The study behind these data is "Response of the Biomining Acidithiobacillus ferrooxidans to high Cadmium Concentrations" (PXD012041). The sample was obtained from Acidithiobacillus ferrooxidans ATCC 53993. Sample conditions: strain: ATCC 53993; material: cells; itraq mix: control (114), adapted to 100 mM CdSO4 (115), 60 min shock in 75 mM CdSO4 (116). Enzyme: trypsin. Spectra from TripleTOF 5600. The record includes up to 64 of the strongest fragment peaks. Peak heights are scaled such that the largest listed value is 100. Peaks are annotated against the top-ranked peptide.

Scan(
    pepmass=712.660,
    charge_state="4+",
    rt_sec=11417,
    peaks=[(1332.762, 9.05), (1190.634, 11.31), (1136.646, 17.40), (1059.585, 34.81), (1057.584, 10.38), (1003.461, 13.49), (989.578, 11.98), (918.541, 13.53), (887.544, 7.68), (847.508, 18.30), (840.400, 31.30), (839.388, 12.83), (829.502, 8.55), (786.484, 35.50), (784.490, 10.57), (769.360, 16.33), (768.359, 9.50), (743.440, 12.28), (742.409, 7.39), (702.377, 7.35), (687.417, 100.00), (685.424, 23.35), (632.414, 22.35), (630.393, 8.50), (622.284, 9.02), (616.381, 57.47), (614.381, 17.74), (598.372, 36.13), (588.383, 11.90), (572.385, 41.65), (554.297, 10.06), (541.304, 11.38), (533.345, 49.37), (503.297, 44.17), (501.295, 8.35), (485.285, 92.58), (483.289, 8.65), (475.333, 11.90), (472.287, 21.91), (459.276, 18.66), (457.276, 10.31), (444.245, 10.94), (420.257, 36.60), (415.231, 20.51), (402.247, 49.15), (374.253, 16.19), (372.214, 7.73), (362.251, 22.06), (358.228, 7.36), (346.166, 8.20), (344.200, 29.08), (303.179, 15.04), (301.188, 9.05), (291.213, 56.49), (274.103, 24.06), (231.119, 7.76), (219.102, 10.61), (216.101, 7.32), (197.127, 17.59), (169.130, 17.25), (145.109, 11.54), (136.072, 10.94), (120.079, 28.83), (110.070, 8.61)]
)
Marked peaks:
  291.213 y1 +K[+144.1021]
  420.257 y2 +E
  533.345 y3 +L
  632.414 y4 +V
  847.508 y6 +SQ
  918.541 y7 +A
  989.578 y8 +A
  1136.646 y9 +F
  1332.762 y11 +PV
  829.502 y14(2+) +VLL
  303.179 b2 +[+144.1021]-GT
  402.247 b3 +V
  503.297 b4 +T
  616.381 b5 +L
  687.417 b6 +A
  786.484 b7 +V
  887.544 b8 +T
  1059.585 b10 +GD
  1190.634 b11 +M
  743.440 y5-NH3
  485.285 b4-H2O
  598.372 b5-H2O
  374.253 a3
  588.383 a5
  197.127 int. PV
  231.119 int. MV
  274.103 int. TGD
  344.200 int. MVL
  120.079 F immonium
  145.109 cleaved tag
Proposed peptide: [+144.1021]-GTVTLAVTGDMVLLPVFAASQVLEK[+144.1021] (secure)
Mods: an iTRAQ 4-plex tag on the N-terminus and an iTRAQ 4-plex tag on K25
Theoretical neutral mass: 2846.6071 Da
Cleavages seen: 18 of 24
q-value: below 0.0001
Protein match: Phosphoketolase (DN052_07850, A0A2W1K3I8)
Protein positions: 605-629